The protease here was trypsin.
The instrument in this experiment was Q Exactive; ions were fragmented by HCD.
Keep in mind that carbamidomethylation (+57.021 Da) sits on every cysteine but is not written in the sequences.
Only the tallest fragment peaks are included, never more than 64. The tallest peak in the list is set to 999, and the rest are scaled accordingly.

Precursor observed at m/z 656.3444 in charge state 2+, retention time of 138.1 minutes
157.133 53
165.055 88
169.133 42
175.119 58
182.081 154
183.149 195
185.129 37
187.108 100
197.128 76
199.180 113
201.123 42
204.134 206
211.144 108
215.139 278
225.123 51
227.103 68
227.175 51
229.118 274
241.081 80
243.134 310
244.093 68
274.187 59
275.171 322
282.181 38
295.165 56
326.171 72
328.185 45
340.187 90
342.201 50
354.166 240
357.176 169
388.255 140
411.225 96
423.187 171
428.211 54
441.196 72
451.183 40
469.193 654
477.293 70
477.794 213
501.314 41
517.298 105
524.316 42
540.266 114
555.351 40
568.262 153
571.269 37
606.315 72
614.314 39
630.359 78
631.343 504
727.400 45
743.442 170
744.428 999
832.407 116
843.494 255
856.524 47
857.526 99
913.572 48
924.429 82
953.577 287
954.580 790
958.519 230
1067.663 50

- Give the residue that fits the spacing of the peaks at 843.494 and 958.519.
  The observed gap, 115.025, agrees with the residue mass of aspartate (D), 115.027.

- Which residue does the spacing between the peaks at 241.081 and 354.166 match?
  The distance between the peaks is 113.085, which fits the residue mass of leucine or isoleucine (L/I), 113.084.

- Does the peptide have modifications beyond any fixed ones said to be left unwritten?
  Yes, it bears cyclisation to pyroglutamate on the N-terminus.

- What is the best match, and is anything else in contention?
  [Gln->pyro-Glu]-QELDVLNEIAGK
Conf.: 99%
Competing matches: -

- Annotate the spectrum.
  157.133 -> IA-CO internal, 185.129 -> IA internal, 187.108 -> y2-NH3, 201.123 -> LD-CO internal, 204.134 -> y2, 229.118 -> LD internal, 241.081 -> b2, 244.093 -> NE internal, 275.171 -> y3, 326.171 -> a3, 328.185 -> LDV internal, 354.166 -> b3, 357.176 -> LNE internal, 388.255 -> y4, 428.211 -> NEIA internal, 441.196 -> a4, 451.183 -> b4-H2O, 469.193 -> b4, 517.298 -> y5, 540.266 -> a5, 568.262 -> b5, 614.314 -> y6-NH3, 631.343 -> y6, 727.400 -> y7-NH3, 744.428 -> y7, 843.494 -> y8, 924.429 -> b8, 958.519 -> y9
Likely co-fragmented peptide: ELLPILEQVVR, 2+, precursor 654.90. Ions: 175.119 -> y1, 243.134 -> b2, 274.187 -> y2, 501.314 -> y4, 630.359 -> y5, 743.442 -> y6, 856.524 -> y7, 953.577 -> y8